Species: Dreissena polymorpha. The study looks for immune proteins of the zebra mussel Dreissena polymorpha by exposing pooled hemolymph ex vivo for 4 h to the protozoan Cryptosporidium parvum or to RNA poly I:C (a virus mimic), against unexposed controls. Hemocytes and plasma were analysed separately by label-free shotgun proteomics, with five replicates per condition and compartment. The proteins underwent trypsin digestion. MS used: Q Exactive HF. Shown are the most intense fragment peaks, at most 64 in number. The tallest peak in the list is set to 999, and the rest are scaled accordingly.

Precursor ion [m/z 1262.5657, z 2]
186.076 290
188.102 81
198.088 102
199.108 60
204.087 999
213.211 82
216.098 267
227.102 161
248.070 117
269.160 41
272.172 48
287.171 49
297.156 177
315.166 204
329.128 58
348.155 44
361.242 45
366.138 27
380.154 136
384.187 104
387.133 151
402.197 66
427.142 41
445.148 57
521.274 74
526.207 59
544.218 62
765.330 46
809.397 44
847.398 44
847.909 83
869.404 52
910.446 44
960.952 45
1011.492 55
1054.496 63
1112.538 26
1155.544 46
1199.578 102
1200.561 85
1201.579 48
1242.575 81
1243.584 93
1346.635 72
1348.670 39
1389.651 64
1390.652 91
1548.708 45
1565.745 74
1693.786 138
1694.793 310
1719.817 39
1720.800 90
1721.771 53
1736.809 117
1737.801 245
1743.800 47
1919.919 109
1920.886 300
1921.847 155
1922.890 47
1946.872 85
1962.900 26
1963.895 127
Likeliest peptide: none found